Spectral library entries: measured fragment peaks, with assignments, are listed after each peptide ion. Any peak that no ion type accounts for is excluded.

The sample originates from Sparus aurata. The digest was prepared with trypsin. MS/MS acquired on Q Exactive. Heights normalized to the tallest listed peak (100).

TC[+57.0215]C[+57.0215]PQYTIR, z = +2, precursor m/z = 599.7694
BEGIN PEAKS
84.04 41 (immonium Q-NH3)
86.10 92 (immonium L/I)
101.07 28 (immonium Q)
133.04 58 (immonium C(cam))
136.07 46 (immonium Y)
175.12 35 (y1)
234.09 15 (a2)
262.08 42 (b2)
288.20 21 (y2)
389.21 9 (y6++)
389.25 10 (y3)
469.23 9 (y7++)
552.31 10 (y4)
680.37 8 (y5)
777.42 100 (y6)
937.45 55 (y7)
END PEAKS
Estimated probability: 99%

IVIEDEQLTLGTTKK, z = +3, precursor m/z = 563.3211
BEGIN PEAKS
129.10 36 (y1-H2O)
130.09 16 (y1-NH3)
147.11 27 (y1)
185.16 100 (a2)
213.16 44 (b2)
230.15 9 (y4-H2O++)
275.21 7 (y2)
358.16 12 (internal-IED)
373.13 9 (internal-DEQ)
376.25 7 (y3)
534.32 28 (y5)
617.34 10 (y11++)
647.41 21 (y6)
672.85 8 (y12-H2O++)
681.86 14 (y12++)
738.40 28 (y13++)
748.45 40 (y7)
787.93 8 (y14++)
861.54 25 (y8)
972.58 5 (y9-NH3)
989.59 10 (y9)
1118.63 6 (y10)
1233.66 19 (y11)
1362.71 9 (y12)
END PEAKS
Estimated probability: 99%

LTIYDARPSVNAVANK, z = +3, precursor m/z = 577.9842
BEGIN PEAKS
129.10 100 (y1-H2O)
130.09 38 (y1-NH3)
136.07 78 (immonium Y)
147.11 62 (y1)
187.14 82 (a2)
197.13 30 (b2-H2O)
215.14 59 (b2)
244.13 17 (y2-NH3)
261.15 36 (y2)
310.21 15 (b3-H2O)
332.19 31 (y3)
563.82 48 (y11++)
621.33 31 (y12++)
702.86 67 (y13++)
759.40 44 (y14++)
809.93 17 (y15++)
810.43 26 (y15++ isotope)
END PEAKS
Estimated probability: 99%